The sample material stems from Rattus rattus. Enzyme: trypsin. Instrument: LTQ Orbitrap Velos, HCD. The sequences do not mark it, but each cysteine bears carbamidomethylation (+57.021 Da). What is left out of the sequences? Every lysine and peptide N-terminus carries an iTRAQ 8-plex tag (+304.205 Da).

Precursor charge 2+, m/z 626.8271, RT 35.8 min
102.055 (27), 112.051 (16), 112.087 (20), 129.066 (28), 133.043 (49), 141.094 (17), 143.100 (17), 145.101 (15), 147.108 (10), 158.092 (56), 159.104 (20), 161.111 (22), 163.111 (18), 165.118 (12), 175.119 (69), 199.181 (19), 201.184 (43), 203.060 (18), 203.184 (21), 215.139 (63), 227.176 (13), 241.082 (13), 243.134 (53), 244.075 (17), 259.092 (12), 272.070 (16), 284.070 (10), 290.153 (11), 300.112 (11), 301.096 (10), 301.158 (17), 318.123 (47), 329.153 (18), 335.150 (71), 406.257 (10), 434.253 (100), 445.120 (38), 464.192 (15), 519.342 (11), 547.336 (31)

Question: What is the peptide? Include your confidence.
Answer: ELLEECR [0.99]

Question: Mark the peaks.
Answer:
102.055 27 E immonium
112.051 16 ?
112.087 20 R-17 immonium
129.066 28 ?
133.043 49 C(cam) immonium
141.094 17 ?
143.100 17 ?
145.101 15 ?
147.108 10 ?
158.092 56 y1-17
159.104 20 ?
161.111 22 ?
163.111 18 ?
165.118 12 ?
175.119 69 y1
199.181 19 ?
201.184 43 ?
203.060 18 ?
203.184 21 ?
215.139 63 ?
227.176 13 ?
241.082 13 ?
243.134 53 ?
244.075 17 ?
259.092 12 ?
272.070 16 ?
284.070 10 ?
290.153 11 ?
300.112 11 ?
301.096 10 ?
301.158 17 ?
318.123 47 y2-17
329.153 18 ?
335.150 71 y2
406.257 10 a1
434.253 100 b1
445.120 38 ?
464.192 15 y3
519.342 11 a2
547.336 31 b2

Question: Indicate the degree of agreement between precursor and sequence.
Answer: The error is -3.1 ppm relative to the theoretical m/z of 626.8291.